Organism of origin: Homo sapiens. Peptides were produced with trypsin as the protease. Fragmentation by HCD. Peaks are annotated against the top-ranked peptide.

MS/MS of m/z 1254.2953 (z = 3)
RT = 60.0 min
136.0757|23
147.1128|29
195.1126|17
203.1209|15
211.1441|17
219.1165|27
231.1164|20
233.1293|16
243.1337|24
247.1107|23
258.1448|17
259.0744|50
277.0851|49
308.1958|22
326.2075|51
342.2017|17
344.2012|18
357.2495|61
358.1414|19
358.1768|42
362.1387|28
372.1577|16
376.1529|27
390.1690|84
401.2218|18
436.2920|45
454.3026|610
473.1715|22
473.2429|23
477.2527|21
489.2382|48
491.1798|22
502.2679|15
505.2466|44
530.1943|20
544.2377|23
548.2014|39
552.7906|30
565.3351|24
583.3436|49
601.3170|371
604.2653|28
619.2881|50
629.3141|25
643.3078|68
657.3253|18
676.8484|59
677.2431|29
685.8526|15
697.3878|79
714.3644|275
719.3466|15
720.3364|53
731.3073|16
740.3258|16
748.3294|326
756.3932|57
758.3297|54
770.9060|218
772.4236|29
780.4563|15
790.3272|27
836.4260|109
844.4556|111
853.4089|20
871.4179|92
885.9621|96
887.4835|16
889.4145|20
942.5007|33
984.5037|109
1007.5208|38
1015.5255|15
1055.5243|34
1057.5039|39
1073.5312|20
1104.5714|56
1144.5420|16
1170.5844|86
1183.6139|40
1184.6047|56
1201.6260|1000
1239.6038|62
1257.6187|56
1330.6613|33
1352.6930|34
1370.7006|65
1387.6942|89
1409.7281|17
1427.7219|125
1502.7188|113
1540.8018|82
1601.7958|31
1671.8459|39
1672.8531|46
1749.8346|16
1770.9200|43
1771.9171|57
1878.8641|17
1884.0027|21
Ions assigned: 1201.6260 y10, 454.3026 y4, 601.3170 y10^2, 748.3294 internal-PPYFNE, 1427.7219 b13, 1502.7188 y13, 844.4556 y7, 984.5037 b9, 871.4179 b8, 1387.6942 y12, 1170.5844 b10, 390.1690 internal-IEM[+15.9949], 1540.8018 b14, 697.3878 y6, 643.3078 internal-PYGPEV, 1370.7006 b12, 1239.6038 b11-18, 357.2495 y3, 1771.9171 b16 13C, 756.3932 b7, 1184.6047 y10-17, 1257.6187 b11, 1104.5714 y9, 259.0744 internal-EM[+15.9949]-18, 619.2881 internal-PPYFN, 583.3436 y5, 277.0851 internal-EM[+15.9949], 489.2382 internal-VIEM[+15.9949], 1672.8531 b15 13C, 436.2920 y4-18, 505.2466 internal-PPYF, 1770.9200 b16, 358.1768 internal-PPY, 1183.6139 y10-18, 1671.8459 b15, 1007.5208 y8, 1352.6930 b12-18, 1330.6613 y11, 1601.7958 y14, 552.7906 y9^2, 147.1128 y1, 362.1387 internal-M[+15.9949]VD, 376.1529 internal-EM[+15.9949]V, 219.1165 internal-M[+15.9949]V-28, 565.3351 y5-18, 243.1337 internal-IE, 136.0757 immonium Y, 473.2429 internal-MVIE, 247.1107 internal-M[+15.9949]V, 544.2377 internal-PYGPE, 308.1958 internal-PPL, 491.1798 internal-EM[+15.9949]VD, 1884.0027 b17, 231.1164 internal-MV, 853.4089 b8-18, 358.1414 internal-EM[+15.9949]V-18, 401.2218 internal-GIMV, 657.3253 b6, 344.2012 internal-IMV, 195.1126 internal-PP, 211.1441 b2, 258.1448 internal-SLG, 342.2017 internal-VIE, 372.1577 internal-IEM[+15.9949]-18, 203.1209 internal-MV-28
Suggested sequence: LPYGPEVDIWSLGIMVIEM[+15.9949]VDGEPPYFNEPPLK (probable, 85%) / PLYGPEVDIWSLGIMVIEM[+15.9949]VDGEPPYFNEPPLK (unlikely, 5%)
Share of listed intensity explained: 77%
Bond coverage: 26 of 32
From protein: Serine/threonine-protein kinase PAK 4 (PAK4, O96013)
Protein positions: 490-522
Organism: Homo sapiens
Stretches of unproven order: L1-P2, Y3-E6, E18-M19, P31-L32